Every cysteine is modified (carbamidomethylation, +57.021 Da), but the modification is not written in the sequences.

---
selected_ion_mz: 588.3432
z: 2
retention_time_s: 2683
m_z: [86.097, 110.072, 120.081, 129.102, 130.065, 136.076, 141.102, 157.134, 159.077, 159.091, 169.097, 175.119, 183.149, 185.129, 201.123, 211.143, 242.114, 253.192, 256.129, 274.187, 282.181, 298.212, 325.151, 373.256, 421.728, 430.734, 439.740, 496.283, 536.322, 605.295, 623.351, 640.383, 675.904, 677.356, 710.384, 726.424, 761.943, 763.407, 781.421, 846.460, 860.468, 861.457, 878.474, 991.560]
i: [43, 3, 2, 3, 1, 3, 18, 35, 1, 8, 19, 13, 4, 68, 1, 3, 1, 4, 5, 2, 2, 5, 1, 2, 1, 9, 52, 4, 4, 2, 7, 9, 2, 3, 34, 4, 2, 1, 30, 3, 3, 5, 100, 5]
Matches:
1) ALLPASSYVVR (confidence 99%)
Modifications: none
Calculated mass: 1174.6710 Da
Precursor error: +0.7 ppm
Bond coverage: 9 of 10
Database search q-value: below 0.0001
Organism: Frankia alni
Measured neutral mass: 1174.672 Da
Fragment assignments: 86.097 = imm. L/I; 136.076 = imm. Y; 141.102 = int. PA-28; 157.134 = a2; 159.077 = int. AS; 169.097 = int. PA; 175.119 = y1; 183.149 = int. LP-28; 185.129 = b2; 211.143 = int. LP; 256.129 = int. PAS; 274.187 = y2; 282.181 = int. LPA; 298.212 = b3; 373.256 = y3; 430.734 = y8-18^2+; 439.740 = y8^2+; 496.283 = y9^2+; 536.322 = y4; 605.295 = int. PASSYV; 623.351 = y5; 710.384 = y6; 763.407 = y7-18; 781.421 = y7; 860.468 = y8-18; 878.474 = y8; 991.560 = y9

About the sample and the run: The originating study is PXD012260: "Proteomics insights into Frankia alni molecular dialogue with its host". Sampled organism(s): Frankia alni ACN14a. Conditions of this sample: strain: ACN14a. enzyme=trypsin. The spectra were recorded on Q Exactive.